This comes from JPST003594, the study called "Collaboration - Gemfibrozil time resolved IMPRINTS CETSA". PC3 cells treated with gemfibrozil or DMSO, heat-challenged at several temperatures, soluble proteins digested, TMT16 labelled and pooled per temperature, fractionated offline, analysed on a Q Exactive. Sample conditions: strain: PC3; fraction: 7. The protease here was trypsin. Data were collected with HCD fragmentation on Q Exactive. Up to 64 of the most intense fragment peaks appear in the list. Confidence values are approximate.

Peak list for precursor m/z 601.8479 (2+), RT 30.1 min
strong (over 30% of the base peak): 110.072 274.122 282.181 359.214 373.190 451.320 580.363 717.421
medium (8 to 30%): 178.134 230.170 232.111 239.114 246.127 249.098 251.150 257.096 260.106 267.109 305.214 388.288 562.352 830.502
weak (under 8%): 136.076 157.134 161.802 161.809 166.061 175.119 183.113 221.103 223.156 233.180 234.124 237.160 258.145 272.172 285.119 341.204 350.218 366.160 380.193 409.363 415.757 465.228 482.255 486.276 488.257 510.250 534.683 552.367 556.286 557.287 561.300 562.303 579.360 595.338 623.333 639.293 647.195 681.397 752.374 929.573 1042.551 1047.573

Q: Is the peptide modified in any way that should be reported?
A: Yes, the peptide bears carbamidomethylation on C2 and a TMTpro tag on K7.

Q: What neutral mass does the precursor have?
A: The m/z less the proton mass (1.00728), all multiplied by 2, is 1201.681 Da.

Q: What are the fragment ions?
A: 451.320 [y1], 580.363 [y2], 717.421 [y3], 830.502 [y4], 415.757 [y4²⁺], 929.573 [y5], 274.122 [b2], 373.190 [b3], 486.276 [b4], 623.333 [b5], 752.374 [b6], 562.352 [y2-H2O], 246.127 [a2], 595.338 [a5], 223.156 [LH-CO internal], 232.111 [C(cam)V-CO internal], 239.114 [HE-CO internal], 249.098 [HE-H2O internal], 251.150 [LH internal], 260.106 [C(cam)V internal], 267.109 [HE internal], 350.218 [VLH internal], 380.193 [LHE internal], 510.250 [C(cam)VLH internal], 110.072 [imm. H], 305.214 [whole tag]

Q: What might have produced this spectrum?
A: LC(cam)VLHEK(tmtpro) (0.95)